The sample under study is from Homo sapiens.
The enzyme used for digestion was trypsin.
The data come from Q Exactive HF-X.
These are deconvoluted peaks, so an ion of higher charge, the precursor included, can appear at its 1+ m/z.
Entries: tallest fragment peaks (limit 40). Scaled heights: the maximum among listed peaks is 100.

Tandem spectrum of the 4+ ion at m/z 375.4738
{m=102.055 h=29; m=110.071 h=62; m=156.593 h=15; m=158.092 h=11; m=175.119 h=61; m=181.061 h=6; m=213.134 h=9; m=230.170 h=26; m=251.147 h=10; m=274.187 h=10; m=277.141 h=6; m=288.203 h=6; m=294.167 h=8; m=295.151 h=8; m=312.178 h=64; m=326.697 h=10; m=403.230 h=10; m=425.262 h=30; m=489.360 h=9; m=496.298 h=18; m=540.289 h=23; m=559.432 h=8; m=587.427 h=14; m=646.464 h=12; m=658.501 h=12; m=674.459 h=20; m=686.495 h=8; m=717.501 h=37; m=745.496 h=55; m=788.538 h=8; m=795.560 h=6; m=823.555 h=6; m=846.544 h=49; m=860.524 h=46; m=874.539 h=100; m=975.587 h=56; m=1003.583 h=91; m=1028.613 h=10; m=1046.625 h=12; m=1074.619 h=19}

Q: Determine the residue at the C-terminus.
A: Arginine, written R.

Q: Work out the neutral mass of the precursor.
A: With 1.00728 as the proton mass, (m/z − 1.00728) × 4 = 1497.866 Da.

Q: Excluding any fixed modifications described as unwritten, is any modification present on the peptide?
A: Yes (a TMT 6/10/11-plex tag on the N-terminus and a TMT 6/10/11-plex tag on K1).

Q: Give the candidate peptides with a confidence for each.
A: (+229.16)-K(+229.16)SAEEALHR, very strong

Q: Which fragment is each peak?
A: 102.055 is imm. E; 110.071 is imm. H; 156.593 is y(2)(2+); 158.092 is y(1)-17; 175.119 is y(1); 213.134 is y(3)(2+); 230.170 is cleaved tag; 294.167 is y(2)-18; 295.151 is y(2)-17; 312.178 is y(2); 425.262 is y(3); 496.298 is y(4); 559.432 is a(1); 587.427 is b(1); 646.464 is a(2); 674.459 is b(2); 717.501 is a(3); 745.496 is b(3); 846.544 is a(4); 874.539 is b(4); 975.587 is a(5); 1003.583 is b(5); 1046.625 is a(6); 1074.619 is b(6)

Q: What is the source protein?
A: B-cell linker protein (BLNK, Q8WV28), residues 354 to 362.

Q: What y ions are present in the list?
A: y1, y2, y3 and y4.

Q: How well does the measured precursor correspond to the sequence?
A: The deviation from the calculated m/z of 375.4740 is -0.6 ppm.